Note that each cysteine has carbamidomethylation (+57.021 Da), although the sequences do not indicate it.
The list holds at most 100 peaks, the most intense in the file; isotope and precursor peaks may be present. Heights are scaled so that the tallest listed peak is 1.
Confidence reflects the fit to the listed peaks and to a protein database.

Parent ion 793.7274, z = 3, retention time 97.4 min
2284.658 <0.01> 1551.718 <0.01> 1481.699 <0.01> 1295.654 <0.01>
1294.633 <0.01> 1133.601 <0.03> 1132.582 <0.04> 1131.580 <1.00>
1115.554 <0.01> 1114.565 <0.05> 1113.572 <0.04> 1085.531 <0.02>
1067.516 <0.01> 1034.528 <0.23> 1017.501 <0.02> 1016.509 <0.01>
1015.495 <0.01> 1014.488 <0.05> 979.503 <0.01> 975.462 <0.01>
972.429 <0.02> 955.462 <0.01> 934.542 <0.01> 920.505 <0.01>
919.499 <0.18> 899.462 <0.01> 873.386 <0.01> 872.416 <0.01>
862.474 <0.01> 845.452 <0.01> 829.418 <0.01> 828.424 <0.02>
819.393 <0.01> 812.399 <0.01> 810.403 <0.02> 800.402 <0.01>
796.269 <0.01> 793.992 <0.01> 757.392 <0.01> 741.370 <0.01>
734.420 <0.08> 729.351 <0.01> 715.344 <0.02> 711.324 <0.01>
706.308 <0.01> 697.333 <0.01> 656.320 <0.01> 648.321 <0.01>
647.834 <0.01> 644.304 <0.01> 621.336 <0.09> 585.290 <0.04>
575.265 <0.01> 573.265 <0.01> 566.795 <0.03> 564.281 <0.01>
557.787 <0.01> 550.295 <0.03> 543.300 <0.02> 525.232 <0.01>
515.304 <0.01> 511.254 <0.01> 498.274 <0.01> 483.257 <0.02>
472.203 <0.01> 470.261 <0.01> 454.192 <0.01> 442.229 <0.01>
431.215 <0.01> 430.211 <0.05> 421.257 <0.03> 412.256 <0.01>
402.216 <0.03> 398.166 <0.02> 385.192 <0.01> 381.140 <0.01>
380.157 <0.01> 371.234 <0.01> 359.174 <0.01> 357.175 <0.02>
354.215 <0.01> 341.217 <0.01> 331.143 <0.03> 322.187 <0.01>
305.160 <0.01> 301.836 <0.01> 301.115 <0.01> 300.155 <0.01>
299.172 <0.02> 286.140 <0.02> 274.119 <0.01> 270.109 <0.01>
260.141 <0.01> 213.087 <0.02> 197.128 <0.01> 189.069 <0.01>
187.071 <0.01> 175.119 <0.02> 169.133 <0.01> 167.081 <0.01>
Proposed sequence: AAMGVIGDLADAYPN(+0.98)GQLAEVFR - very strong
Modified residues: deamidation on N15; Error: +1.1 ppm; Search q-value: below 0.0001; Source protein: Importin-95 (SMACR_05454, A0A8S8ZI08); Position in protein: 809-831; Precursor neutral mass: 2378.160 Da
Peak assignments: y1 at 175.119; int. AD at 187.071; int. MG at 189.069; int. PN(+0.98) at 213.087; int. PN(+0.98)G at 270.109; b3 at 274.119; int. IGD at 286.140; int. GQL at 299.172; int. DLA at 300.155; int. N(+0.98)GQ at 301.115; y2-NH3 at 305.160; y2 at 322.187; b4 at 331.143; int. GDLA at 357.175; int. AMGV at 359.174; int. PN(+0.98)GQ at 398.166; a5 at 402.216; y3 at 421.257; b5 at 430.211; b5 M+1 at 431.215; int. QLAE at 442.229; int. PN(+0.98)GQL at 511.254; a6 at 515.304; b6 at 543.300; y4 at 550.295; y10-NH3++ at 557.787; y5 at 621.336; b8-H2O at 697.333; b8 at 715.344; y6 at 734.420; b9 at 828.424; y7-NH3 at 845.452; y7 at 862.474; b10 at 899.462; y8 at 919.499; y8 M+1 at 920.505; b11 at 1014.488; b11 M+1 at 1015.495; y9-H2O at 1016.509; y9-NH3 at 1017.501; y9 at 1034.528; b12-H2O at 1067.516; b12 at 1085.531; y10-H2O at 1113.572; y10-NH3 at 1114.565; y10 at 1131.580; y10 M+1 at 1132.582; y11 at 1294.633

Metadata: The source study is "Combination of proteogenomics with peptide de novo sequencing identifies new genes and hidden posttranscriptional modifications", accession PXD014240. This one is from Sordaria macrospora. Sample conditions: strain: R19027 (wild type); genotype: wild type; genome: PRJNA391581; material: mycelium; time: 7 days; medium: BMM liquid medium; method: trypsin digestion, pH 8. Protease used: trypsin.